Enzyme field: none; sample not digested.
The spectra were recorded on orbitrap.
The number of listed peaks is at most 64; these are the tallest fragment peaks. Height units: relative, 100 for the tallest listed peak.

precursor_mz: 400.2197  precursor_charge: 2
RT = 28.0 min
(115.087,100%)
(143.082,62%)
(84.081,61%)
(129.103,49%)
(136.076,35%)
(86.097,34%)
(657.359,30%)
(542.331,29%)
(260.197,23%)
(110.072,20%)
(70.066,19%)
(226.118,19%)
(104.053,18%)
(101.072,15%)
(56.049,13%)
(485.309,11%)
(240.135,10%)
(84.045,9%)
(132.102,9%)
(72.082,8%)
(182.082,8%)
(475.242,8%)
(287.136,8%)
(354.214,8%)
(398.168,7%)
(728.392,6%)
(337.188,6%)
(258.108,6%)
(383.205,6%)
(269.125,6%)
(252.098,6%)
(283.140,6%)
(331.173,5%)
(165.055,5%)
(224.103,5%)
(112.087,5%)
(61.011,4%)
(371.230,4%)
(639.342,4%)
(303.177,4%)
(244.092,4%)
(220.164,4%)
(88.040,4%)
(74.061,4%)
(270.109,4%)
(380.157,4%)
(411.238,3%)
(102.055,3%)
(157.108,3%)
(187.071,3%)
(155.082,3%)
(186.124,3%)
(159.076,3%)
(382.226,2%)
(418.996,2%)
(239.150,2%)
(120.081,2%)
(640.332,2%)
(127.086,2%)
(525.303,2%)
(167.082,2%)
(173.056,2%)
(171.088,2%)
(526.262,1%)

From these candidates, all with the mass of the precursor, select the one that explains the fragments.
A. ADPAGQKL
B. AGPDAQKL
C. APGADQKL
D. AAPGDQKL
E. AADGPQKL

E

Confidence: 99%
Matched peaks: y1+ 132.102, y2+ 260.197, y4+ 485.309, y5+ 542.331, y6+ 657.359, y7+ 728.392, b2+ 143.082, b3+ 258.108, y3-NH3+ 371.230, y5-NH3+ 525.303, y6-H2O+ 639.342, y6-NH3+ 640.332, a2+ 115.087, int(GP-CO) 127.086, int(GP) 155.082, int(AD-CO) 159.076, int(DG) 173.056, int(AD) 187.071, int(PQ) 226.118, int(ADG) 244.092, int(DGP) 270.109, int(GPQ) 283.140, int(PQK) 354.214, int(DGPQ) 398.168, int(GPQK) 411.238, imm. P 70.066, imm. Q-NH3 84.045, imm. K-NH3 84.081, imm. L/I 86.097, imm. D 88.040, imm. Q 101.072